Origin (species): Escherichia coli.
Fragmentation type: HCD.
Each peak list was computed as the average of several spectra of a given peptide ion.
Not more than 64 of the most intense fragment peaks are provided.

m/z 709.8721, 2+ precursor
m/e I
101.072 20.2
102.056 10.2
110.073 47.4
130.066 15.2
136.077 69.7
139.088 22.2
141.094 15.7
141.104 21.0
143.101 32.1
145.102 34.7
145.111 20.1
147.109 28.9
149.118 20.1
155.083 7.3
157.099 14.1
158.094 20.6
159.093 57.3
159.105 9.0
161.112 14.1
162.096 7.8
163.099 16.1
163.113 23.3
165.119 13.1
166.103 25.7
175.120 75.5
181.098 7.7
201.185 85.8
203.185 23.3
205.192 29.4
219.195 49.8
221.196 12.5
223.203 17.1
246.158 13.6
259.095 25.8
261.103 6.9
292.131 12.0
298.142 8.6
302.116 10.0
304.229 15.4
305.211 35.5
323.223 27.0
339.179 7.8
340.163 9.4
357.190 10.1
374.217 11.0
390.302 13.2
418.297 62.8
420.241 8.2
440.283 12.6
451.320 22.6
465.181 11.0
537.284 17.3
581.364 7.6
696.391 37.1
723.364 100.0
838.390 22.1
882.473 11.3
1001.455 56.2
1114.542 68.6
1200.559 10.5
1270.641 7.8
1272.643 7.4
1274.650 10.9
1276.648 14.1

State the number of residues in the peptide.
Number of residues: 8.

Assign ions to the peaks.
175.120	y1 +R
246.158	y2 +A
374.217	y3 +Q
537.284	y4 +Y
723.364	y5 +W
838.390	y6 +D
1001.455	y7 +Y
418.297	b1 +[+304.2054]-I
581.364	b2 +Y
696.391	b3 +D
882.473	b4 +W
158.094	y1-NH3
357.190	y3-NH3
390.302	a1
465.181	internal YDW
101.072	imm(Q)
136.077	imm(Y)
159.093	imm(W)
305.211	intact tag

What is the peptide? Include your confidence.
[+304.2054]-IYDWYQAR [99%]

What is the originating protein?
Transaldolase A (talA, P0A867), residues 181 to 188.